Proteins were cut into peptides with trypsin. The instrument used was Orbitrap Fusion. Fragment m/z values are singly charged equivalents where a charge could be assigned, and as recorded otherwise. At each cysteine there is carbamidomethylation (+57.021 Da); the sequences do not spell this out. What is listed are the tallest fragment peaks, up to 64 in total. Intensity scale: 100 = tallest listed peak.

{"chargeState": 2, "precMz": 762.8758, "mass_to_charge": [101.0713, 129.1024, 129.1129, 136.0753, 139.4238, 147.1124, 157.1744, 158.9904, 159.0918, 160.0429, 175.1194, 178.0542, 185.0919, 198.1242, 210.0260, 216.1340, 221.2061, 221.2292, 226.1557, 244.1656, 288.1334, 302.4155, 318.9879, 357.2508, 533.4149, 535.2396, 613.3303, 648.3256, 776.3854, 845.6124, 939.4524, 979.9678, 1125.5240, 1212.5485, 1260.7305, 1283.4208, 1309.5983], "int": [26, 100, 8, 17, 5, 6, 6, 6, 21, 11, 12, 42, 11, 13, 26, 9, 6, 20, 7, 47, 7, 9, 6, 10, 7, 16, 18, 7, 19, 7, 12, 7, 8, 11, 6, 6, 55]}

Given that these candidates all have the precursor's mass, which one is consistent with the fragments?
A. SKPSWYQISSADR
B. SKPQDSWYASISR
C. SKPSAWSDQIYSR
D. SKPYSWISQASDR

Option A. Number of matched b and y ions: 9 for A, 4 for B, 5 for C and 5 for D.

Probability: 99%
Interpreted peaks:
175.1194	y1
535.2396	y5
648.3256	y6
776.3854	y7
939.4524	y8
1125.5240	y9
1212.5485	y10
1309.5983	y11
216.1340	b2
198.1242	b2-H2O
101.0713	imm. Q
129.1129	imm. R
136.0753	imm. Y
159.0918	imm. W